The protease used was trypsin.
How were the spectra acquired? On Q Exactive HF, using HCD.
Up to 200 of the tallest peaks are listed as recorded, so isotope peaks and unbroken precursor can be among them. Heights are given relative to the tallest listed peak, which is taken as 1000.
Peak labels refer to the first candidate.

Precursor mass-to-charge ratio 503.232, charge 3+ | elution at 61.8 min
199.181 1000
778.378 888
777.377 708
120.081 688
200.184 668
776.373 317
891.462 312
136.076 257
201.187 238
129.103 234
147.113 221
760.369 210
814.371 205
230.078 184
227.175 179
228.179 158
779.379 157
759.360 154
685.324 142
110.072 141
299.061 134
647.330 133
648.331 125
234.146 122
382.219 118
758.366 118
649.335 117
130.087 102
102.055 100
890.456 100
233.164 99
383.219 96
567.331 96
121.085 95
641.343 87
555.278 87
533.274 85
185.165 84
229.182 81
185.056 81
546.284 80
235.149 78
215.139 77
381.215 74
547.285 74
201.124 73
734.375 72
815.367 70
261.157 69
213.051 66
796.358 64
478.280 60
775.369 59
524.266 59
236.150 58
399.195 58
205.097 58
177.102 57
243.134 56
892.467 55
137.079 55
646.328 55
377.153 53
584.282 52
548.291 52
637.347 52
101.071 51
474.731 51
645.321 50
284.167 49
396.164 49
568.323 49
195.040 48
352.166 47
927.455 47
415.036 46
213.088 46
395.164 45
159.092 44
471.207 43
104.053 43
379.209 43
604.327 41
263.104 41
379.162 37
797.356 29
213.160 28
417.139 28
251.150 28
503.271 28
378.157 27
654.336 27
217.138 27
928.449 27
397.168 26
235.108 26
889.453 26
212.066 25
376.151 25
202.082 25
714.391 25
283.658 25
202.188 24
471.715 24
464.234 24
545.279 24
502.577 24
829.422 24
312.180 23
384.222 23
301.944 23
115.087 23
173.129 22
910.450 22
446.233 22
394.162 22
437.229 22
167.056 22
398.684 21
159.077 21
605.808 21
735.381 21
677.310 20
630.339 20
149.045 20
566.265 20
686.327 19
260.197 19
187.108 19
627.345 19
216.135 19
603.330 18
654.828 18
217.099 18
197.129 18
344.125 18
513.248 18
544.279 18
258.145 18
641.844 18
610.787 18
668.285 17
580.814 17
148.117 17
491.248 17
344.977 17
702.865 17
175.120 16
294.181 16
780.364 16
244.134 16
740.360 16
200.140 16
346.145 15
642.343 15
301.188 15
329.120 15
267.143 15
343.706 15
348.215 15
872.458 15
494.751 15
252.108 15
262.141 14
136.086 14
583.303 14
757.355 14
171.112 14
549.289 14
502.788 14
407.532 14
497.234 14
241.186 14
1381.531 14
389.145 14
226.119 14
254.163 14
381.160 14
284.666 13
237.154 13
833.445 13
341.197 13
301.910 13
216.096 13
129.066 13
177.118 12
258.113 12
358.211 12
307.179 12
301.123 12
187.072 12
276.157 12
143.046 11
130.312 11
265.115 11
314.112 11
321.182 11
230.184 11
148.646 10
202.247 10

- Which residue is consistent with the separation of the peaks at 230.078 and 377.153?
  The two peaks differ by 147.075; this matches phenylalanine (F), residue mass 147.068.

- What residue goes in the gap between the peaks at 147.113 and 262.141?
  For a gap of 115.028, the match is aspartate (D), with residue mass 115.027.

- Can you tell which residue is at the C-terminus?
  K, lysine.

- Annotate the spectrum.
  y1 = 147.113, y2 = 262.141, y3 = 399.195, y4 = 513.248, y5 = 584.282, y6 = 685.324, y7 = 814.371, y8 = 927.455, y8^2 = 464.234, y10^2 = 566.265, b2 = 230.078, b3 = 377.153, y1-H2O = 129.103, y1-NH3 = 130.087, y2-H2O = 244.134, y7-H2O = 796.358, y7-H2O^2 = 398.684, b2-H2O = 212.066, b2-NH3 = 213.051, b4-NH3 = 417.139, a2 = 202.082, p-H2O^3 = 497.234, int. FGF = 352.166, int. FIET = 491.248, immonium E = 102.055, immonium H = 110.072, immonium F = 120.081, immonium F+i = 121.085, y1+i = 148.117, b3+i = 378.157, y6+i = 686.327, y7-H2O+i = 797.356

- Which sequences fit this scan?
  DNFGFIETANHDK (secure, 99%)

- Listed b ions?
  b2 and b3.

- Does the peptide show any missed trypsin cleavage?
  No site was missed.

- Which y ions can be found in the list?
  y1, y2, y3, y4, y5, y6, y7, y8 and y10.

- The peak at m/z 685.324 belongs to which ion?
  The ion observed at m/z 685.324 is y6. It represents the last 6 residues (TANHDK), charge 1+.